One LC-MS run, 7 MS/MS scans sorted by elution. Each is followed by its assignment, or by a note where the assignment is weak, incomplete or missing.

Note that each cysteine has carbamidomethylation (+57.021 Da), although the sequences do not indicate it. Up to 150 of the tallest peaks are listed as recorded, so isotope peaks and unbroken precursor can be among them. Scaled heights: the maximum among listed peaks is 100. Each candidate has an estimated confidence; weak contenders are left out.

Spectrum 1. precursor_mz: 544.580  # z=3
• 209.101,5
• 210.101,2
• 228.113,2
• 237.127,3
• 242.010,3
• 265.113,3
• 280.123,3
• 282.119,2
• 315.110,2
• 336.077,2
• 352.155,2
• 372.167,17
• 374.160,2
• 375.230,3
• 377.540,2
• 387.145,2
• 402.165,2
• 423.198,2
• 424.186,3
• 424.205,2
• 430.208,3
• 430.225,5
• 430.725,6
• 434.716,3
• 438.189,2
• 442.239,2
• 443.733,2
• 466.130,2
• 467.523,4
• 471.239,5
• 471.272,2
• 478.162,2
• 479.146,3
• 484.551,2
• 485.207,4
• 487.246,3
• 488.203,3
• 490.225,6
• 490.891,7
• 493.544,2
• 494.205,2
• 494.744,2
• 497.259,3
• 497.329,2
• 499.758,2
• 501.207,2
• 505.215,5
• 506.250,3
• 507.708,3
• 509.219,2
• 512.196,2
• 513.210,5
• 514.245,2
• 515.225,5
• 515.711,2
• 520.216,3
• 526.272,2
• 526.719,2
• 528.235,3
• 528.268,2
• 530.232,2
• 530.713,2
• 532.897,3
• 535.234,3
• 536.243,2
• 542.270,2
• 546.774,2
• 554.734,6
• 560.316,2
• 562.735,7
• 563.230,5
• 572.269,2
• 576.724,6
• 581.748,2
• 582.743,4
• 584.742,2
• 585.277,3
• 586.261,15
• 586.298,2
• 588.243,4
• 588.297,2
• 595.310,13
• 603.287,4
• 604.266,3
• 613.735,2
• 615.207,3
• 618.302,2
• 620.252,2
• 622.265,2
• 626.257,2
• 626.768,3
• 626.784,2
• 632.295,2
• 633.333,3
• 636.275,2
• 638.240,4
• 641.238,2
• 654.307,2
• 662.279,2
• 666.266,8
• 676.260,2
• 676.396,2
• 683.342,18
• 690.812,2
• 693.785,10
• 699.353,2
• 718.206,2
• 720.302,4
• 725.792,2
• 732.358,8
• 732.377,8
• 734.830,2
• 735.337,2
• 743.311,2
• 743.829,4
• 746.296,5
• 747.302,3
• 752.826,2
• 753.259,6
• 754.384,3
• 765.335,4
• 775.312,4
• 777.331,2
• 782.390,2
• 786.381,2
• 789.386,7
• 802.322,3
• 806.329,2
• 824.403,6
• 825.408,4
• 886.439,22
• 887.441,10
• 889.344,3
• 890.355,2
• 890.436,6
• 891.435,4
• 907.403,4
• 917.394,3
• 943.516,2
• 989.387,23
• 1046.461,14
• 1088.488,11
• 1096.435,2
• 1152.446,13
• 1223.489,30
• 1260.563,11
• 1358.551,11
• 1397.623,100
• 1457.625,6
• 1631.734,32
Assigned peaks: nothing assigned
Peptide candidates: not identified
Neutral mass: 1630.718 Da

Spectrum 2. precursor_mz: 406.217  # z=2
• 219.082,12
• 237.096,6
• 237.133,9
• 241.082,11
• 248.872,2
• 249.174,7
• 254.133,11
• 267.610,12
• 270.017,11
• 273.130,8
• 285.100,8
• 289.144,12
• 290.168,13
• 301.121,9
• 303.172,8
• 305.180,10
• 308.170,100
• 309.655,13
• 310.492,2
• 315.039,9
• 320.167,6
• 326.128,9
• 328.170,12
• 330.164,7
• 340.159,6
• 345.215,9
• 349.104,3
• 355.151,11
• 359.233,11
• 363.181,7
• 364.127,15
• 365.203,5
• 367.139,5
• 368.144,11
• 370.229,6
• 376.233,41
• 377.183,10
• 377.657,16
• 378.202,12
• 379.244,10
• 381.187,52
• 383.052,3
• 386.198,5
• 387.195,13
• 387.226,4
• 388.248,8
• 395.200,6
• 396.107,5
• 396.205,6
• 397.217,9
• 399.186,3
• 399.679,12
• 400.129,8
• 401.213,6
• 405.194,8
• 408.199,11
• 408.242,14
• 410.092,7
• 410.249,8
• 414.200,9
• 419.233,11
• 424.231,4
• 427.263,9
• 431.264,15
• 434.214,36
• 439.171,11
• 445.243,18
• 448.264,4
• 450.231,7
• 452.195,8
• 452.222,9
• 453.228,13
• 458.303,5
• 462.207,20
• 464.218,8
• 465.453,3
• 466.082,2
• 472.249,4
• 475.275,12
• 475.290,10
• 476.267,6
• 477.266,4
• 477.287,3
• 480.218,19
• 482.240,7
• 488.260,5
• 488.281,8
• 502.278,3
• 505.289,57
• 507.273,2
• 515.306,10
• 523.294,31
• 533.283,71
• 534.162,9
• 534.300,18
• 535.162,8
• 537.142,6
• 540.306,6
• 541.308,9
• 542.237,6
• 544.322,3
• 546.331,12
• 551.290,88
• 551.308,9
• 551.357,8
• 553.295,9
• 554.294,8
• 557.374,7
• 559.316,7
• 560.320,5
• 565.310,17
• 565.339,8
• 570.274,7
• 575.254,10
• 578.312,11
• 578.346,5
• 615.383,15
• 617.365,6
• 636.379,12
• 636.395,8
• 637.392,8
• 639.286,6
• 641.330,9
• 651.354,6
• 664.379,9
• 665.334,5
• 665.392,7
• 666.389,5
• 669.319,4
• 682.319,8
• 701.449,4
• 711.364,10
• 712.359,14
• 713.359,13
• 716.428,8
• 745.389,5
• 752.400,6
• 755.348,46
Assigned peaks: nothing assigned
Peptide candidates: no confident match
Neutral mass: 810.419 Da

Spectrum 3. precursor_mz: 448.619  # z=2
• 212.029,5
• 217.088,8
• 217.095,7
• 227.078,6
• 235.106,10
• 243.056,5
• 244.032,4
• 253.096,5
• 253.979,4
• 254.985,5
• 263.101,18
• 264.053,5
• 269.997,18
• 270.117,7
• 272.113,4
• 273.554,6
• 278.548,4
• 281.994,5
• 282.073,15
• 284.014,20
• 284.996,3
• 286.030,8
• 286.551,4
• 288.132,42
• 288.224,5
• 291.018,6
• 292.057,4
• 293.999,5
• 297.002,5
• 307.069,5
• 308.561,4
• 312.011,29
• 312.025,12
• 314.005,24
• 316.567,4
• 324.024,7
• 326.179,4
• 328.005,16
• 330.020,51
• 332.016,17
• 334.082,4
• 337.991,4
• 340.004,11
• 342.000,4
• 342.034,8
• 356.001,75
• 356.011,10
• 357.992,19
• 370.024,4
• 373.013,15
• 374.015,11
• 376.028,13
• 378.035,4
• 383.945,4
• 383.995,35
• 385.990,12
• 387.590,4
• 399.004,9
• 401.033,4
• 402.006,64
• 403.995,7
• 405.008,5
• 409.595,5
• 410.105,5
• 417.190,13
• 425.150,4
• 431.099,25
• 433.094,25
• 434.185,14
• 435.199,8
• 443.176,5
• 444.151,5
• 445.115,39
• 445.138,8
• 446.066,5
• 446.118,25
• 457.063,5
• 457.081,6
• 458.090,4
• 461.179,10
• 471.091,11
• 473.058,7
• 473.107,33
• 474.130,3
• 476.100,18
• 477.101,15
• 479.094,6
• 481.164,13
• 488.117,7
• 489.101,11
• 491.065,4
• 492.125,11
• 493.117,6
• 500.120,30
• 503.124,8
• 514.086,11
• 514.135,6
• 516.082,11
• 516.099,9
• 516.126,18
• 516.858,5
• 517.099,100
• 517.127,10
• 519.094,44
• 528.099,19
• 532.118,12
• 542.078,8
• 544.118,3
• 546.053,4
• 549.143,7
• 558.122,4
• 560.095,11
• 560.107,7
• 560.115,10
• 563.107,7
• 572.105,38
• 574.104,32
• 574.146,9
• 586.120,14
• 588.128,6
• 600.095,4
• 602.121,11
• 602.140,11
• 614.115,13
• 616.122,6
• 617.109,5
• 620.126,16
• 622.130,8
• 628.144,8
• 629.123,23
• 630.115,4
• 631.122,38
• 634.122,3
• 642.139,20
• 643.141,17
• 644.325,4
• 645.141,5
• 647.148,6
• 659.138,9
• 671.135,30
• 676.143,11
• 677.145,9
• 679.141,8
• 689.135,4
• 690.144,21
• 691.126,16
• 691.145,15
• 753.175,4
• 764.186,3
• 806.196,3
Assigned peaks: nothing assigned
Peptide candidates: no confident match
Neutral mass: 895.223 Da

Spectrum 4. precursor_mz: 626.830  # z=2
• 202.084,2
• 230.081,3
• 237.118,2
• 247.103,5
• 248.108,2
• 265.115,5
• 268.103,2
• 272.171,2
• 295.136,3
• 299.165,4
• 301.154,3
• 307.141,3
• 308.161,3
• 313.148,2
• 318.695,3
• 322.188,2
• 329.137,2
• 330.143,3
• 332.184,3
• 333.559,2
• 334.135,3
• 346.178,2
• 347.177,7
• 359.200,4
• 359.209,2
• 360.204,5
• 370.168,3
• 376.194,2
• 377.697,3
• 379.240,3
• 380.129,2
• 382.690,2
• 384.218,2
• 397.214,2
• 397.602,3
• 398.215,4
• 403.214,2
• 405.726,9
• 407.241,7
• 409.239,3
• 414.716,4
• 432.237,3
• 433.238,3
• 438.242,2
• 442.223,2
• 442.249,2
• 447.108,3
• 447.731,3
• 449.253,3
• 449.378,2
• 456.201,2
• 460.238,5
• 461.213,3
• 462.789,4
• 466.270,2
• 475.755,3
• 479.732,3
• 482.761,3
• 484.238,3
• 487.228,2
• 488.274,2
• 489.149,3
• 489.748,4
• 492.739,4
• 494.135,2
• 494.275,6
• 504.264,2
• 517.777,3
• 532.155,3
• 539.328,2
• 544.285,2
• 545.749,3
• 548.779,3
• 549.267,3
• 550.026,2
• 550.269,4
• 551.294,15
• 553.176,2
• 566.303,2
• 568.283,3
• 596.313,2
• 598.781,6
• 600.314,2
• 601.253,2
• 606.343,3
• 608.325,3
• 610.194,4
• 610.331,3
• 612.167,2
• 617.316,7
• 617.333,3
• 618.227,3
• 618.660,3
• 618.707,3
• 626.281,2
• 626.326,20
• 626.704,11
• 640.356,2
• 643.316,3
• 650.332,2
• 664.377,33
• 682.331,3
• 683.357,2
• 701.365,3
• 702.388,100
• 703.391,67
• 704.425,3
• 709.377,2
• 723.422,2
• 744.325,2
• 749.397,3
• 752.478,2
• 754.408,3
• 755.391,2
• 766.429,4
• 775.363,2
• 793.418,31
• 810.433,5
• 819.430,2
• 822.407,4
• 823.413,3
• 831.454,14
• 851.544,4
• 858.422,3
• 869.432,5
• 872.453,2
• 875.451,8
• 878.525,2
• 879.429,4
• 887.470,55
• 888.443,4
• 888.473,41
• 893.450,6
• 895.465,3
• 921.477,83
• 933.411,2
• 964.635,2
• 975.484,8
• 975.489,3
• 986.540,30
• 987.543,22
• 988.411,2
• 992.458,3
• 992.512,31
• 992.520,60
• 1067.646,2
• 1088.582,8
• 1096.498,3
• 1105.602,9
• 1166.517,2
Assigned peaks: nothing assigned
Peptide candidates: unidentified
Neutral mass: 1251.645 Da

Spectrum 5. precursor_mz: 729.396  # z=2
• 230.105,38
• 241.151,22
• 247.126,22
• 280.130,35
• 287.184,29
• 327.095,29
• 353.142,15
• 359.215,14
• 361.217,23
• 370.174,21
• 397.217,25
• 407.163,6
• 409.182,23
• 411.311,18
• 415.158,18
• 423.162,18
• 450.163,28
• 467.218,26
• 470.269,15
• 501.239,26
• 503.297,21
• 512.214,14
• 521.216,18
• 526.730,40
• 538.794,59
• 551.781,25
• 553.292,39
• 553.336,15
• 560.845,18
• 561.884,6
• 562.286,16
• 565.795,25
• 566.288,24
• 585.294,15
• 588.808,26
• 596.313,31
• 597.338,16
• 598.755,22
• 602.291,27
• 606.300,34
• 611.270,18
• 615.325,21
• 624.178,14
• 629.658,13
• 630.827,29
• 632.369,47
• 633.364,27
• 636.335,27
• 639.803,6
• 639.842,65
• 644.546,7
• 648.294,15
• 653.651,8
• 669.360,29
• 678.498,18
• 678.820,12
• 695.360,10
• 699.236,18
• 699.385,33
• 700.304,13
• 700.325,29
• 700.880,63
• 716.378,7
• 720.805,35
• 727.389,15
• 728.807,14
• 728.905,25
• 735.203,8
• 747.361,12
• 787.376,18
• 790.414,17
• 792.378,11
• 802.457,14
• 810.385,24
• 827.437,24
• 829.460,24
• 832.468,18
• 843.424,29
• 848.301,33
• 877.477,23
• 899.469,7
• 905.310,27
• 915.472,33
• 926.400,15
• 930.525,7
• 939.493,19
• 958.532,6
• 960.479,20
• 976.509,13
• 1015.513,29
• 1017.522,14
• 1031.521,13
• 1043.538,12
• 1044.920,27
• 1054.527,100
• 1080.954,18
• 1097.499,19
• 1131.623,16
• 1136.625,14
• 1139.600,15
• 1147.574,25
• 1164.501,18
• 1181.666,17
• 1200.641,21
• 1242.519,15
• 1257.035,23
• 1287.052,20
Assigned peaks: nothing assigned
Peptide candidates: unknown
Neutral mass: 1456.777 Da

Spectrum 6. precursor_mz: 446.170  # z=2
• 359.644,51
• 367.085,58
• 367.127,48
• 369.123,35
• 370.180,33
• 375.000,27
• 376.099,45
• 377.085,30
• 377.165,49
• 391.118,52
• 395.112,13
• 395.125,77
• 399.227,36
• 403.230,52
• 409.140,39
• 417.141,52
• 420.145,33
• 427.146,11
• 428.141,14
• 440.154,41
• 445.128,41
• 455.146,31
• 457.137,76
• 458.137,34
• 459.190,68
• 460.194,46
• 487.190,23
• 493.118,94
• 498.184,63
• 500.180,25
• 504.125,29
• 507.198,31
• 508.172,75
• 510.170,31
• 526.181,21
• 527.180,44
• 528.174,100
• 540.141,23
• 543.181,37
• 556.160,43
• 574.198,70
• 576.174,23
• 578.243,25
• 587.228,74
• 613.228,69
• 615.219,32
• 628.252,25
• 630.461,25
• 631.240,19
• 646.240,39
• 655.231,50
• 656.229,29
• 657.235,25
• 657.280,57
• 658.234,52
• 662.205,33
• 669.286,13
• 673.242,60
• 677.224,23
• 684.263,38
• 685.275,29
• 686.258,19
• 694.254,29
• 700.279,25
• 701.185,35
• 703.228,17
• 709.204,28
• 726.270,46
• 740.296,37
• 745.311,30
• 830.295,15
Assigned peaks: nothing assigned
Peptide candidates: none found
Neutral mass: 890.325 Da

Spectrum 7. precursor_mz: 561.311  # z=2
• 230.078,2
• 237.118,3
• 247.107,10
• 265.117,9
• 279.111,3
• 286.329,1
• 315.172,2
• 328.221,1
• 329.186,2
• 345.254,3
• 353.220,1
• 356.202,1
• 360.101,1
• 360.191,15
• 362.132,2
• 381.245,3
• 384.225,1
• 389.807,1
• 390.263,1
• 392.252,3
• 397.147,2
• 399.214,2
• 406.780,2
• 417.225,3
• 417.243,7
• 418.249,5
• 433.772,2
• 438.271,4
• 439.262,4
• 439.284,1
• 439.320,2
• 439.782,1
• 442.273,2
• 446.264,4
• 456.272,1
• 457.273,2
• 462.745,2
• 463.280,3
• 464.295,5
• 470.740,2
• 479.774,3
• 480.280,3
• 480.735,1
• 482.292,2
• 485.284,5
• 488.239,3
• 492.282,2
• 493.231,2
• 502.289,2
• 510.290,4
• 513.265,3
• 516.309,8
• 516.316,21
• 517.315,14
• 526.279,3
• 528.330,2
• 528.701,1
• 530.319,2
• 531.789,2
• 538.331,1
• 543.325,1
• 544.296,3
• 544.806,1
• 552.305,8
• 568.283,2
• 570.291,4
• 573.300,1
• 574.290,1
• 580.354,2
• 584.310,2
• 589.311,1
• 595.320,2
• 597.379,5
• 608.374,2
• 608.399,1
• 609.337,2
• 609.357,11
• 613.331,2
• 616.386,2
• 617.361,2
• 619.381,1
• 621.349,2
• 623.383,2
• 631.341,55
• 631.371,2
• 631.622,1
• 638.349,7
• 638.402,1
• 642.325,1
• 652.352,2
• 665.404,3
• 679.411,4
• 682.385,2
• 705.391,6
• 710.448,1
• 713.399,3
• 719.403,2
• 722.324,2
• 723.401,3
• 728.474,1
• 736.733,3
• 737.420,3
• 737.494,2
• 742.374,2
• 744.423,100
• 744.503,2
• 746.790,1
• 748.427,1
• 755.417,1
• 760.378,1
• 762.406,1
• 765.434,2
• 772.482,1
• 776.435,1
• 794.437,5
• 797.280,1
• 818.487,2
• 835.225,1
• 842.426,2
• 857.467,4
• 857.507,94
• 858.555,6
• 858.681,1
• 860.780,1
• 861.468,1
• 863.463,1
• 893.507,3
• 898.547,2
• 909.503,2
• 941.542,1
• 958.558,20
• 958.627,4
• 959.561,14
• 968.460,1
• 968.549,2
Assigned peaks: nothing assigned
Peptide candidates: no peptide assigned
Neutral mass: 1120.607 Da

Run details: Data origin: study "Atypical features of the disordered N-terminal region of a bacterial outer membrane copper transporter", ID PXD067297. Taxon: Caulobacter vibrioides NA1000. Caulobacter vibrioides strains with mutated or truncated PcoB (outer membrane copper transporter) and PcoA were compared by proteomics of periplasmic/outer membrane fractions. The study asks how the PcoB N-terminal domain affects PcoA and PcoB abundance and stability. Sample conditions: strain: NA1000; medium: PYE. The digest was prepared with trypsin. Measurements were performed with timsTOF Pro as the instrument.